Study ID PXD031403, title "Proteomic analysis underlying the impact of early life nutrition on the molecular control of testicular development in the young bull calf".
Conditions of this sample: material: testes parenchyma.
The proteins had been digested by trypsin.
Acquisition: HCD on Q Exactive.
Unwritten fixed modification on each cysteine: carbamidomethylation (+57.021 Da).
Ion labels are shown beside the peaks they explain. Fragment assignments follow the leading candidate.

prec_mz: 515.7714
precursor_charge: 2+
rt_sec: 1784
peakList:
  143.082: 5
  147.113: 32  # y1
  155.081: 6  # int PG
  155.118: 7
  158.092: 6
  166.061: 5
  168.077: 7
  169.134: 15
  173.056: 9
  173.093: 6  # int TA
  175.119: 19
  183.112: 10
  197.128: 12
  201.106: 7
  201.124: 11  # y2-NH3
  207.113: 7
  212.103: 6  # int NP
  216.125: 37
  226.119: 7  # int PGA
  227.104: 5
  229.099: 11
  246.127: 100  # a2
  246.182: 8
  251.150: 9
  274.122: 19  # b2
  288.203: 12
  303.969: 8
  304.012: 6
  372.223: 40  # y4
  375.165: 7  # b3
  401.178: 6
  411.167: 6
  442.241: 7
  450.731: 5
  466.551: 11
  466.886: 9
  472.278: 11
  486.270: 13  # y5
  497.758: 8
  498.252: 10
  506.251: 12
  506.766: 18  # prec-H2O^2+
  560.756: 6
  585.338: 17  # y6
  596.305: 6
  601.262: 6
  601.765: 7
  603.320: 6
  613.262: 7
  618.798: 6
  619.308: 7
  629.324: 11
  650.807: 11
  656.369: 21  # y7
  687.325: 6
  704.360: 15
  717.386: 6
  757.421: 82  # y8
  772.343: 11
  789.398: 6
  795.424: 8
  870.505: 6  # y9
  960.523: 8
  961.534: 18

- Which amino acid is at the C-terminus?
  That is lysine (K).

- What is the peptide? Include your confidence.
  CLTAVNPGAK
Match probability: 99%

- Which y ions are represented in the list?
  y1, y4, y5, y6, y7, y8 and y9.

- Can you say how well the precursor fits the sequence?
  The theoretical m/z is 515.7711, which gives an error of +0.5 ppm.

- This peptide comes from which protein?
  Biorientation of chromosomes in cell division 1 like 1 (BOD1L1, A0AAA9T5M5), residues 2476 to 2485.

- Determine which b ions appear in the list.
  b2 and b3.